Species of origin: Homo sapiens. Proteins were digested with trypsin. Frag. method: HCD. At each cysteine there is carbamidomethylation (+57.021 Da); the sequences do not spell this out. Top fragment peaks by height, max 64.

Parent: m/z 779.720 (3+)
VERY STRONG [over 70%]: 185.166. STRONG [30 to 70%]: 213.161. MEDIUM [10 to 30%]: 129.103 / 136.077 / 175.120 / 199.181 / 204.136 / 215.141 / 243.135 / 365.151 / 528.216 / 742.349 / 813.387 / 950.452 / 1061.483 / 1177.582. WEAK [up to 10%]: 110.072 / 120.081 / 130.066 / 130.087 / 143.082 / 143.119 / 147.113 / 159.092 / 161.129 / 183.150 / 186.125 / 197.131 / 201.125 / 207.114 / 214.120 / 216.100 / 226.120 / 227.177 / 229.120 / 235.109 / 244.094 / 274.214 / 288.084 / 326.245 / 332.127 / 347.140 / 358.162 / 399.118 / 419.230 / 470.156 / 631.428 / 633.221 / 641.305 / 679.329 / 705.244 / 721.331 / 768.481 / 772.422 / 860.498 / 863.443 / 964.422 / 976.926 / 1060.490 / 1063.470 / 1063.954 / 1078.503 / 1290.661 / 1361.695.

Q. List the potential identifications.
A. VIIEDGDAYALVQ[Deamidated]HATLYCGK
Certainty: confident

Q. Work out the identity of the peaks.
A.
- 110.072: imm H
- 129.103: y1-18
- 130.087: y1-17
- 136.077: imm Y
- 147.113: y1
- 185.166: a2
- 186.125: y2-18
- 197.131: internal TL-18
- 199.181: internal II-28
- 201.125: internal VQ[Deamidated]-28
- 204.136: y2
- 207.114: internal AY-28
- 213.161: b2
- 215.141: internal TL
- 227.177: internal II
- 229.120: internal VQ[Deamidated]
- 235.109: internal AY
- 243.135: internal IE
- 244.094: internal GDA
- 288.084: internal DGD
- 326.245: b3
- 347.140: y3-17
- 358.162: internal IED
- 419.230: internal AYAL
- 1060.490: y9-18
- 1061.483: y9-17
- 1078.503: y9
- 1177.582: y10
- 1290.661: y11
- 1361.695: y12

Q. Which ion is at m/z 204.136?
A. The peak at m/z 204.136 is y2: the last 2 residues (GK), charge 1+.

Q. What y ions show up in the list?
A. y1, y2, y9, y10, y11 and y12.